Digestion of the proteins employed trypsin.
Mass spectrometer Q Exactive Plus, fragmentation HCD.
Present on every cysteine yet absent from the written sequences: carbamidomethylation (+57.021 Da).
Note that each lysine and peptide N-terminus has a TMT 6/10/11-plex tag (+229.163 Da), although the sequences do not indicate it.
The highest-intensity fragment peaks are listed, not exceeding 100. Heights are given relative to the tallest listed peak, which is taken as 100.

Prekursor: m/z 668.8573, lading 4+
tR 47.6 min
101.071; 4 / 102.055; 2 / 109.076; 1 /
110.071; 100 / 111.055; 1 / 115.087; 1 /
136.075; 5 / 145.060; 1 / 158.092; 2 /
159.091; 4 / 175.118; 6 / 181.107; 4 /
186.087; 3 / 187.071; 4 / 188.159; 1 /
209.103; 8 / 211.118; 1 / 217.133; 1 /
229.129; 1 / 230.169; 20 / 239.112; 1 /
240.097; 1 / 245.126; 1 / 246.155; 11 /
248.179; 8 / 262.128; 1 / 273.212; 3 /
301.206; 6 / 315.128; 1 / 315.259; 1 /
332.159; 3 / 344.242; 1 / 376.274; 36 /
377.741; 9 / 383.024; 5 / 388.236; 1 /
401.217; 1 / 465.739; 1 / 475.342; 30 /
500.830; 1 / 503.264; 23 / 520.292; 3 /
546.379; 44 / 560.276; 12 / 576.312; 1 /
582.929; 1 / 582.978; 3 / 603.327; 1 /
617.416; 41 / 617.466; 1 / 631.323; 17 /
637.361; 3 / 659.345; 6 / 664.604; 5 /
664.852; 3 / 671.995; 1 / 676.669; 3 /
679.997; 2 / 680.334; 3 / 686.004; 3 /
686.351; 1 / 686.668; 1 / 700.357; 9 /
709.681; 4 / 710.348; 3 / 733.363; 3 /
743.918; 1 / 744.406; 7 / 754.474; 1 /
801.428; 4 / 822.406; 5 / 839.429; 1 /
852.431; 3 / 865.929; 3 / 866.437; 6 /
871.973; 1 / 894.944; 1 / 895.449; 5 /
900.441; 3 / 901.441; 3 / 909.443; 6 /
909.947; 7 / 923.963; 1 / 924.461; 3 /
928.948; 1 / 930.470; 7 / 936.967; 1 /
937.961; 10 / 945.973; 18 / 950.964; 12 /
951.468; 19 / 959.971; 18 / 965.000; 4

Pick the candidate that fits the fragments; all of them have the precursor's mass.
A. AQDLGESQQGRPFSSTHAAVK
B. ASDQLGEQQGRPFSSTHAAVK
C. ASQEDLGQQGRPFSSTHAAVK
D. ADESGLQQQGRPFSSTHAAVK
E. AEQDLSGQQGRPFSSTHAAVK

B
b and y ions matched to peaks: 19 for A, 24 for B, 20 for C, 19 for D and 19 for E.

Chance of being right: 99%
Fragment ions: y1 +K (376.274) | y2 +V (475.342) | y3 +A (546.379) | y4 +A (617.416) | y5 +H (754.474) | y5(2+) (377.741) | y10(2+) (637.361) | y12(2+) +GR (743.918) | y14(2+) +QQ (871.973) | y16(2+) +GE (965.000) | b1 +A (301.206) | b2 +S (388.236) | b3 +D (503.264) | b4 +Q (631.323) | b5 +L (744.406) | b6 +G (801.428) | b7 +E (930.470) | b11(2+) (700.357) | b14(2+) +PFS (865.929) | b15(2+) +S (909.443) | b16(2+) +T (959.971) | b17(3+) +H (686.004) | b18(3+) +A (709.681) | b19(3+) +A (733.363) | b15-18(2+) (900.441) | b16-18(2+) (950.964) | b16-17(2+) (951.468) | a1 (273.212) | a4 (603.327) | prec-17(4+) (664.604) | internal QG-28 (158.092) | internal HA-28 (181.107) | internal QG (186.087) | internal GE (187.071) | internal HA (209.103) | internal TH-28 (211.118) | internal PF-28 (217.133) | internal TH (239.112) | internal PF (245.126) | internal GEQ (315.128) | internal PFS (332.159) | Imm-Q (101.071) | Imm-E (102.055) | Imm-H (110.071) | cleaved tag (230.169) | prec-17(4+) 13C (664.852) | b15(2+) 13C (909.947)